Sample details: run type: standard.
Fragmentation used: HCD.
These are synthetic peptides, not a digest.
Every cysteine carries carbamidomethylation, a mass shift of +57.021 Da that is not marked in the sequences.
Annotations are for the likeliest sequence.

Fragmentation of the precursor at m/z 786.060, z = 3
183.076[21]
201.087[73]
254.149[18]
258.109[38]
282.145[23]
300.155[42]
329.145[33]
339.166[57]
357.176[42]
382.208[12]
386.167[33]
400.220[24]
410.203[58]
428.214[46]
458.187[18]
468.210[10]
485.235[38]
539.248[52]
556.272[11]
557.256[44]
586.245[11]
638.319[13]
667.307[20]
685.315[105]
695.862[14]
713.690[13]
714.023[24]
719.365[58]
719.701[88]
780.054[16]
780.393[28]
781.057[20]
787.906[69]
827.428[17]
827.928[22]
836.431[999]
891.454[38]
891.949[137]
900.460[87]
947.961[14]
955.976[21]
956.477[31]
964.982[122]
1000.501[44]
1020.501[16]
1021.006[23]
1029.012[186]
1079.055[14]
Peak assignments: y13++ = 695.862; y15++ = 787.906; y16++ = 836.431; y17++ = 900.460; y18++ = 964.982; y19++ = 1000.501; y20++ = 1029.012; y21+++ = 719.365; b2+ = 201.087; b3+ = 300.155; b4+ = 357.176; b5+ = 428.214; b6+ = 557.256; b7+ = 685.315; y16-H2O++ = 827.428; y17-H2O++ = 891.454; y17-NH3++ = 891.949; y18-H2O++ = 955.976; y18-NH3++ = 956.477; y20-NH3++ = 1020.501; b2-H2O+ = 183.076; b3-H2O+ = 282.145; b4-H2O+ = 339.166; b5-H2O+ = 410.203; b6-H2O+ = 539.248; b7-H2O+ = 667.307; a5+ = 400.220; prec-H2O+++ = 780.054; EQ internal = 258.109; AEQ internal = 329.145; GAEQ internal = 386.167; y21+++ isotope = 719.701; prec-H2O+++ isotope = 780.393; y16-H2O++ isotope = 827.928; y20-NH3++ isotope = 1021.006
Peptide: EAVGAEQPPSPASTSSQESKLQK (prob. 90%)
Mods: none | Theoretical neutral mass: 2355.1554 Da | Intensity explained: 93% | Order not fixed by the main ion series: E1-A2, P9-S10, P11-K23